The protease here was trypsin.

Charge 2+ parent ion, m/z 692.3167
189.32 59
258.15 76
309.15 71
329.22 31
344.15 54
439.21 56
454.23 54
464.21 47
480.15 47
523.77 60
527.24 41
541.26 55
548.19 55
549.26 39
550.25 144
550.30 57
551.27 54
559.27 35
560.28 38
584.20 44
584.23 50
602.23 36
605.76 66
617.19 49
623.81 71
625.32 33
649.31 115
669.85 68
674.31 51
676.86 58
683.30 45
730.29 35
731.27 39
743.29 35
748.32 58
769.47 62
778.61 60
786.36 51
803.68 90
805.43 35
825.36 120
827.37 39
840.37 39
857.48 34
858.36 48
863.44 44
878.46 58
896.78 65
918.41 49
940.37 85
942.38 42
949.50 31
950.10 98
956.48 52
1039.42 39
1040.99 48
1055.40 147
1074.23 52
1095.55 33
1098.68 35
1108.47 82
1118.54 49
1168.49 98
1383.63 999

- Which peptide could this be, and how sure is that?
  SKLDDEEQYEK, almost certain

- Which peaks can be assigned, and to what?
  [(258.15, "y2-H2O"), (329.22, "b3"), (439.21, "y3"), (464.21, "b8-H2O^2"), (541.26, "b5-H2O"), (549.26, "y4-H2O"), (550.25, "y4-NH3"), (559.27, "b5"), (683.30, "parent-H2O^2"), (825.36, "y6"), (940.37, "y7"), (1055.40, "y8"), (1108.47, "b9"), (1168.49, "y9"), (1383.63, "parent")]

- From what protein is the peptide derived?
  Nucleoplasmin-like domain-containing protein (PBK173_000451700, A0A0Z0APX8), residues 221 to 231.

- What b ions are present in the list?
  b3, b5 and b9.

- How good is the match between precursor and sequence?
  Theory gives m/z 692.3174; the error is then -0.9 ppm.

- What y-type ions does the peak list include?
  y3, y6, y7, y8 and y9.